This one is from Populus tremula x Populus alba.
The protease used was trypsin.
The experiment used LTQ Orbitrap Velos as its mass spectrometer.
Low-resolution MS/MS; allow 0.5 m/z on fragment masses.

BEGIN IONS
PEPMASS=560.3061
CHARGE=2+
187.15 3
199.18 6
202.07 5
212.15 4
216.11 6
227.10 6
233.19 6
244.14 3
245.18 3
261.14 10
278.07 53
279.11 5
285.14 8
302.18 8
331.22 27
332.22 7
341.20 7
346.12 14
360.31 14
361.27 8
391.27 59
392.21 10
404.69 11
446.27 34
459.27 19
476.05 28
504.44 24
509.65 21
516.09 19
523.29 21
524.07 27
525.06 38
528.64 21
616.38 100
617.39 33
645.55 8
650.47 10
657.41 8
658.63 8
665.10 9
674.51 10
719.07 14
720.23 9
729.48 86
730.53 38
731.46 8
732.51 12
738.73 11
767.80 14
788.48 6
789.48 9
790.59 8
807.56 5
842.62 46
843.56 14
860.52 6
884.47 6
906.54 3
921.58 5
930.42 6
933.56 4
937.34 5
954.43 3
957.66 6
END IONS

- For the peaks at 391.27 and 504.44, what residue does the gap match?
  Taking the difference yields 113.17, in agreement with leucine or isoleucine (L/I), residue mass 113.08.

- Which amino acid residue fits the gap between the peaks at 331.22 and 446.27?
  The two peaks differ by 115.05; this matches aspartate (D), residue mass 115.03.

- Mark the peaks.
  331.22 y3 | 446.27 y4 | 616.38 y6 | 729.48 y7 | 842.62 y8 | 278.07 b2 | 391.27 b3 | 504.44 b4 | 674.51 b6 | 789.48 b7 | 216.11 y2-H2O | 261.14 b2-NH3 | 657.41 b6-NH3 | 392.21 b3 iso1 | 617.39 y6 iso1 | 730.53 y7 iso1 | 843.56 y8 iso1

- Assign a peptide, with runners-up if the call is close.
  1) YNIIGLDPSK - 95%

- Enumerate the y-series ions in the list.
  y3, y4, y6, y7 and y8.